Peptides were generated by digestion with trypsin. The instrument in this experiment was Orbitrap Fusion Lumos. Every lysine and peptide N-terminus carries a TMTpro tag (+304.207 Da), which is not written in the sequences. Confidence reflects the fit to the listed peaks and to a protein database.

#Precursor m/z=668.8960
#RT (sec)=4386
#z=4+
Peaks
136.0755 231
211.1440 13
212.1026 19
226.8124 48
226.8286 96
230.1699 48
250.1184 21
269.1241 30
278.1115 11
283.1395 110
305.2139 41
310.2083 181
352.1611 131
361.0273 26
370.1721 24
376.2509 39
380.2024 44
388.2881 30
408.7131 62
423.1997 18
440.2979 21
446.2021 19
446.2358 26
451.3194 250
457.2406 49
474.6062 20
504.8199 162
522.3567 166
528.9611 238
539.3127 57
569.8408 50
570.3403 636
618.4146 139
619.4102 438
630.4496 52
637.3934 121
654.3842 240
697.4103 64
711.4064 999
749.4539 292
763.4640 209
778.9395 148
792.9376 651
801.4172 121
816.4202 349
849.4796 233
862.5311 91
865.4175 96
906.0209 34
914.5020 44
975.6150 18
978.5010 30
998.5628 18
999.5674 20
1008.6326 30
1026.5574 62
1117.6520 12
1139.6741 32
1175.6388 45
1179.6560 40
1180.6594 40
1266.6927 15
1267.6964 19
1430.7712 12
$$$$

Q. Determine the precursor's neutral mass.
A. By the relation M = (m/z − 1.00728) × 4, M is 2671.555 Da.

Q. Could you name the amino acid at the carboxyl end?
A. K = lysine.

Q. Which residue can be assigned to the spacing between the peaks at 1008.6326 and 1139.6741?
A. Observed difference: 131.0415. Matching residue: methionine (M). Residue mass: 131.0405.

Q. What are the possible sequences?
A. AKAEMPANYLIVGSPAK
Conf.: 99%

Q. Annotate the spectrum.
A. 451.32 -> y1, 522.36 -> y2, 619.41 -> y3, 310.21 -> y3(2+), 763.46 -> y5, 862.53 -> y6, 975.62 -> y7, 376.25 -> b1, 440.30 -> b3(2+), 1008.63 -> b4, 504.82 -> b4(2+), 1139.67 -> b5, 570.34 -> b5(2+), 654.38 -> b7(2+), 711.41 -> b8(2+), 792.94 -> b9(2+), 849.48 -> b10(2+), 906.02 -> b11(2+), 250.12 -> NY-CO internal, 278.11 -> NY internal, 283.14 -> PAN internal, 446.20 -> PANY internal, 136.08 -> Imm-Y, 305.21 -> whole tag
Further peaks fit a co-eluting peptide: AYYGGPLIGNALSTM(+15.99)R, charge 3, m/z 668.69; its peaks: 423.20 -> y3, 539.31 -> b2, 816.42 -> b5, 865.42 -> y8, 978.50 -> y9, 1026.56 -> b7